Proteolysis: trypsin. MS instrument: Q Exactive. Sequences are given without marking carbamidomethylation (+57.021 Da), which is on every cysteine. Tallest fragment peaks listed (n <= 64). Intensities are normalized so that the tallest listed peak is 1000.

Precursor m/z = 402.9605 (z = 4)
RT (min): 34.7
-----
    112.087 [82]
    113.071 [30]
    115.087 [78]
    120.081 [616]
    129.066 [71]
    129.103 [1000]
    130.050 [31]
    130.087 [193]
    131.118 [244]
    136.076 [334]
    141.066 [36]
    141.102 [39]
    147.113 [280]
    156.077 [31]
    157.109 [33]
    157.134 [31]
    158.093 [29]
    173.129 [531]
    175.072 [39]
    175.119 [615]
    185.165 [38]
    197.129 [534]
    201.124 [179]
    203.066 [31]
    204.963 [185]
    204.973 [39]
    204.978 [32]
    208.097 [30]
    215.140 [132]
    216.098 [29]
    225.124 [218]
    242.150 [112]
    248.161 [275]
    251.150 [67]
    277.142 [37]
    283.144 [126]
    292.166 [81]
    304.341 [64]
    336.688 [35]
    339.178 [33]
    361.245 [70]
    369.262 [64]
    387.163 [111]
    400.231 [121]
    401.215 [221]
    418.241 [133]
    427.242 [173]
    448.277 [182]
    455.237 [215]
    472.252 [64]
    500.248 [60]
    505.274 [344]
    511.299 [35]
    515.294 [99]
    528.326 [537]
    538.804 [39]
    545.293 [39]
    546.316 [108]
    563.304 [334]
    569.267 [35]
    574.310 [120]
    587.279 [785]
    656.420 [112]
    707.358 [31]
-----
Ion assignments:
m/z 112.087: Imm-R-17
m/z 157.109: y1-18
m/z 158.093: y1-17
m/z 173.129: a2
m/z 175.119: y1
m/z 201.124: b2
m/z 339.178: y5-17^2
m/z 387.163: int RDD
m/z 401.215: y3
m/z 455.237: y7^2
m/z 472.252: b4
m/z 500.248: int LRDD
m/z 569.267: b5-18
m/z 587.279: b5
Interpretation: SLRDDISQHRPER, 99%
Calculated monoisotopic mass: 1607.8128 Da; Precursor mass error: +0.0 ppm; Matched intensity: 28%; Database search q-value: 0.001; Neutral mass: 1607.813 Da